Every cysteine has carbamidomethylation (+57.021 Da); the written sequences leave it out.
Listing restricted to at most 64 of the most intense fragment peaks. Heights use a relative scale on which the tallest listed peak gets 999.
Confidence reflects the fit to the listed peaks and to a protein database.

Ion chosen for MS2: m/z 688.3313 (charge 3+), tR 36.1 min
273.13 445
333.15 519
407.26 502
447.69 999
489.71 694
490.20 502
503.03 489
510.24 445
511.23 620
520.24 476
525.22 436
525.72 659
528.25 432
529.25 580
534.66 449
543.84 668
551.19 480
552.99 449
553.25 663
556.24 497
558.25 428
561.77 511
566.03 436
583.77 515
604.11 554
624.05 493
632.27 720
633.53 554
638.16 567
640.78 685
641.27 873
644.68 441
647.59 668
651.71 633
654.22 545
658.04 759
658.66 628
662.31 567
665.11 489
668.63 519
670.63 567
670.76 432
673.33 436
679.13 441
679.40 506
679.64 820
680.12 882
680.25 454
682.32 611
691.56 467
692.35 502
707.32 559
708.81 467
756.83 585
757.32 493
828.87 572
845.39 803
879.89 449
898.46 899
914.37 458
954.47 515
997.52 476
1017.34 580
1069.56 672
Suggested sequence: HYNIHNDTAVDYNVFLK (fairly high)
Molecular formula: C94H135N25O28 | Precursor mass error: -9.1 ppm | Intensity explained: 20% | Backbone bonds with an ion: 6 of 16 | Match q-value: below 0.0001 | Precursor neutral mass: 2061.972 Da | Stretches of unproven order: H1-I4, H5-D7, T8-A9, Y12-V14, F15-K17
Identified fragments: a2 (273.13), y3 (407.26), b7^2 (447.69), b4-H2O (510.24), b9-NH3^2 (525.22), b4 (528.25), b11-NH3^2 (632.27), b11^2 (640.78), parent-H2O^3 (682.32), b14^2 (828.87), y7 (898.46), y8 (997.52)

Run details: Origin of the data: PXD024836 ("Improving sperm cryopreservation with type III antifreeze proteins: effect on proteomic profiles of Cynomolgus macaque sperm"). Proteins were subjected to digestion with trypsin. The instrument used was timsTOF Pro.